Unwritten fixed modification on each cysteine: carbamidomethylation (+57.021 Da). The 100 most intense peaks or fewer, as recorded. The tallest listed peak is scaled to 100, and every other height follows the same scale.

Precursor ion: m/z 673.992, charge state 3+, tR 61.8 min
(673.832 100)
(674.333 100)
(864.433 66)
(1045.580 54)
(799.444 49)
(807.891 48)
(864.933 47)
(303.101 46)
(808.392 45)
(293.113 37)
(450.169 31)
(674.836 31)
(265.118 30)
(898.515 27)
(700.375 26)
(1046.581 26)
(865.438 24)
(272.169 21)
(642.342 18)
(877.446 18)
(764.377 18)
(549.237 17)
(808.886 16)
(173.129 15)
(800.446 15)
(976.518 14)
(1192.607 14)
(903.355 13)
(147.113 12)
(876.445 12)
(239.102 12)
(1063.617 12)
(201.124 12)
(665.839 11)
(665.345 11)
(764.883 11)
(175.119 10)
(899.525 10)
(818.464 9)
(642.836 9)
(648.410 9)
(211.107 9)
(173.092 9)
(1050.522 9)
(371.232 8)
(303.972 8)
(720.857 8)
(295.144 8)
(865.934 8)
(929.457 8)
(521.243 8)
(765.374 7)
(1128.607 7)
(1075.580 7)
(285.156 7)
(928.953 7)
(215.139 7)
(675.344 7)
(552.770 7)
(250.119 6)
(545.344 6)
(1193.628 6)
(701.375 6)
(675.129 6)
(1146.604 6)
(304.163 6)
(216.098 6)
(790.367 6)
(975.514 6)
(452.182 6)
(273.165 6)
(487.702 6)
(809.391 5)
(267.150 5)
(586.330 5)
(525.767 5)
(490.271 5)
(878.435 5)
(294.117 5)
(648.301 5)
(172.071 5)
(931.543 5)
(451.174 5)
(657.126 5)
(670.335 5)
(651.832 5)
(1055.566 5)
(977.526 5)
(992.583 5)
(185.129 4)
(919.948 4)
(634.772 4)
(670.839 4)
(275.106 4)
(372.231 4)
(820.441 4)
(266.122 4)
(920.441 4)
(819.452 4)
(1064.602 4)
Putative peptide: YEISSTSASDRYDSLLGR, probability 0.99
Elemental formula: C85H134N24O33; Theoretical neutral mass: 2018.9545 Da; Intensity explained: 30%; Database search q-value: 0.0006; Order not shown by the fragments: S7-D10, R11-D13, S14-G17
Peak labels: y1 175.119; a2 265.118; a2 M+1 266.122; b2-H2O 275.106; b2 293.113; b2 M+1 294.117; int. SLLG 371.232; y8++ 490.271; y5 545.344; y12++ 670.335; y12++ M+1 670.839; y13++ 720.857; y14++ 764.377; y14++ M+1 764.883; y15++ 807.891; y15++ M+1 808.392; y15++ M+2 808.886; y15++ M+3 809.391; y16++ 864.433; y16++ M+1 864.933; y16++ M+2 865.438; y16++ M+3 865.934; y17-H2O++ 919.948; y17-H2O++ M+1 920.441; y17++ 928.953; y17++ M+1 929.457

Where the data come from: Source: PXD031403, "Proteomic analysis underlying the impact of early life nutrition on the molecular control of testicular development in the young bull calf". Derived from Bos taurus. Recorded for this sample: material: testes parenchyma. Digest: trypsin. Tandem mass spectra were obtained on Q Exactive by means of HCD fragmentation.